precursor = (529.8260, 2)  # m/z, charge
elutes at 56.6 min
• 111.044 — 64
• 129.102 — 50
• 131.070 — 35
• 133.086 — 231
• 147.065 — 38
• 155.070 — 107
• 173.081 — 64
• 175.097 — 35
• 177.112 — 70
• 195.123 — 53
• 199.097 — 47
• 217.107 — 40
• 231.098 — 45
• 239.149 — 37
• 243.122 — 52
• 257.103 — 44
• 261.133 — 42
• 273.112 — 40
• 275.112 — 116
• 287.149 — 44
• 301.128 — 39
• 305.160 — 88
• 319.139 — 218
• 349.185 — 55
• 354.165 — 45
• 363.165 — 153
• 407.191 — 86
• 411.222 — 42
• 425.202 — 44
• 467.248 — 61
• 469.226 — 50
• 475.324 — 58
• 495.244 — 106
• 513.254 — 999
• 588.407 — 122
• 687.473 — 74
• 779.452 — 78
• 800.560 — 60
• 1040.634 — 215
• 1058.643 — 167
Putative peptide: EELVLSKKL
Match probability: 90%
Mods: none; Molecular formula: C48H87N11O15; Mass error: -0.8 ppm; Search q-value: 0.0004; Protein: Carboxylesterase 3 (CES3, Q6UWW8); Location: 299-307
Annotation: 1058.643 is prec | 588.407 is y5 | 687.473 is y6 | 800.560 is y7 | 475.324 is y4 | 354.165 is b3-H2O | 231.098 is a2

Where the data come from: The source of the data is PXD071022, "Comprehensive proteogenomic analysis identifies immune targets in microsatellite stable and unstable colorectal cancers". Sample species: Homo sapiens. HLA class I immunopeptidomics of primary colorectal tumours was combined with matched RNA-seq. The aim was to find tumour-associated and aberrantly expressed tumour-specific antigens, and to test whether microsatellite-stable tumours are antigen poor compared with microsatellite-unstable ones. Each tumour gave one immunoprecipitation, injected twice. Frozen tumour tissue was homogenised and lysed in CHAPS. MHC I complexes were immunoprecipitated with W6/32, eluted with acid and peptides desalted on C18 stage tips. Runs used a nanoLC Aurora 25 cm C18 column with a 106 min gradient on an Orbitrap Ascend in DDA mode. Experimental condition: material: primary tumor tissue (sigmoid colon); clinical group: colon adenocarcinoma; extract: HLA class I peptides (W6/32 immunoprecipitation). The analysis was done without digesting the sample with a protease. Instrument | Orbitrap Ascend.